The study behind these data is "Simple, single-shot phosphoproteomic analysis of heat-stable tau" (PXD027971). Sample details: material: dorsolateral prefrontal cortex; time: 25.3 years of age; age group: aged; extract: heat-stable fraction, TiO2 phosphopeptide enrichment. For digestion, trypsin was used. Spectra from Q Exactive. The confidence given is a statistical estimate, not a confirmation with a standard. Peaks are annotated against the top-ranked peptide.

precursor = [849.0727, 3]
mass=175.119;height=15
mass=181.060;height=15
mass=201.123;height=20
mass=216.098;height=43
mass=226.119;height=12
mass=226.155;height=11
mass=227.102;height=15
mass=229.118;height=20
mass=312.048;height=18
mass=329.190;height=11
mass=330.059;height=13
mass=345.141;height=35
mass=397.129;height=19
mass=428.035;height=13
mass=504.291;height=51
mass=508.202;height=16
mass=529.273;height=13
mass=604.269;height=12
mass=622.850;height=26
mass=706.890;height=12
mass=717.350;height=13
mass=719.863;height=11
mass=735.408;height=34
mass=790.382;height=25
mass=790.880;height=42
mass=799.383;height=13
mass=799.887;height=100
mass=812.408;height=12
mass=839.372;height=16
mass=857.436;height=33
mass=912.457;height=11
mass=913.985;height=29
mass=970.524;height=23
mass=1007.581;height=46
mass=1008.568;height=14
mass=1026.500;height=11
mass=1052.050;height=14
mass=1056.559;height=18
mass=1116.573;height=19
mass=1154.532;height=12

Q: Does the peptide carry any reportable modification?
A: The answer is yes: phosphorylation on T14.

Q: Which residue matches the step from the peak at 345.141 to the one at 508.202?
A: A residue mass of 163.063, that of tyrosine (Y), matches the observed gap of 163.061.

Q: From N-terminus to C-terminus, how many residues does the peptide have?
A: Length: 23 residues.

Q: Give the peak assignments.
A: 175.119 = y(1); 329.190 = y(3); 1007.581 = y(9); 504.291 = y(9)^2; 216.098 = b(2); 345.141 = b(3); 508.202 = b(4); 622.850 = y(12)-H3PO4^2; 706.890 = y(14)-H3PO4^2; 735.408 = y(15)-H3PO4^2; 857.436 = y(17)-H3PO4^2; 913.985 = y(18)-H3PO4^2; 970.524 = y(19)-H3PO4^2; 1052.050 = y(20)-H3PO4^2; 1116.573 = y(21)-H3PO4^2; 717.350 = b(6)-NH3; 201.123 = internal LD-CO; 226.119 = internal GPA; 226.155 = internal PK; 229.118 = internal LD

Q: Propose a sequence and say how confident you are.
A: {"SQEYLLDEGPAPGT[Phospho]PPKEARPGR": "99%"}

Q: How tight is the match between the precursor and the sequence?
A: The computed m/z is 849.0743; the error is therefore -1.8 ppm.

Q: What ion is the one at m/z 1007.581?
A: The peak at m/z 1007.581 is the ion y(9), which here means the last 9 residues (PPKEARPGR), charge 1+.